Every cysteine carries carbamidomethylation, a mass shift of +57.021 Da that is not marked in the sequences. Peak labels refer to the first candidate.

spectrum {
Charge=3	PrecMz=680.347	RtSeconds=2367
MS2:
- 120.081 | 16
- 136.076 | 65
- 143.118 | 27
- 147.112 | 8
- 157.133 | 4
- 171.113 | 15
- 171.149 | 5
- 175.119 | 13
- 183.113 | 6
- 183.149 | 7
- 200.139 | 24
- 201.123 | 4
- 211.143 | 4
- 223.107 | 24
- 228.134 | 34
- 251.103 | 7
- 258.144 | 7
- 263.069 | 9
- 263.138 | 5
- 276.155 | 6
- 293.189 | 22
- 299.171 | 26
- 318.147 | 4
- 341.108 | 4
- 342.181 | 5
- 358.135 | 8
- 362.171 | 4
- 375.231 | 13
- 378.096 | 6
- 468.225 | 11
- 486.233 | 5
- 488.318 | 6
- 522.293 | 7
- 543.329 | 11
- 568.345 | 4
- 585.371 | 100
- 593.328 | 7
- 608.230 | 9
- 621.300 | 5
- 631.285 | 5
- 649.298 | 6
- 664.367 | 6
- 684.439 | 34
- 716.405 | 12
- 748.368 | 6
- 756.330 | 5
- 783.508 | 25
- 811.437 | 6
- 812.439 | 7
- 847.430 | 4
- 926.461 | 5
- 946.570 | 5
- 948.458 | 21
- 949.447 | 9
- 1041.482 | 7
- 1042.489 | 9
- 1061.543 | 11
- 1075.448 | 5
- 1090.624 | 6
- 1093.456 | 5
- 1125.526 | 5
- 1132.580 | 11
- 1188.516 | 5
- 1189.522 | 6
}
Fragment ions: 175.119 -> y1, 375.231 -> y3, 488.318 -> y4, 585.371 -> y5, 293.189 -> y5++, 684.439 -> y6, 783.508 -> y7, 946.570 -> y8, 1090.624 -> y10, 716.405 -> y13++, 251.103 -> b2, 608.230 -> b5, 1093.456 -> b10, 568.345 -> y5-NH3, 1075.448 -> b10-H2O, 223.107 -> a2, 183.113 -> internal TV-H2O, 183.149 -> internal PI-CO, 201.123 -> internal TV, 211.143 -> internal PI, 263.138 -> internal YV, 342.181 -> internal PPF, 358.135 -> internal QND, 486.233 -> internal PPFGS, 649.298 -> internal PPFGSY, 120.081 -> imm(F), 136.076 -> imm(Y)
Best candidate: SYQNDPPFGSYVVPITVR 0.99
Taxon: Homo sapiens
Neutral mass: 2038.019 Da

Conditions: In terms of species, the sample is from Homo sapiens. Conditions of this sample: material: urine; clinical group: healthy; extract: protein fraction (ultrafiltration retentate, digested); fraction: fraction 3-5; method: LC-MS/MS, Q Exactive. The peptide ions were fragmented by HCD.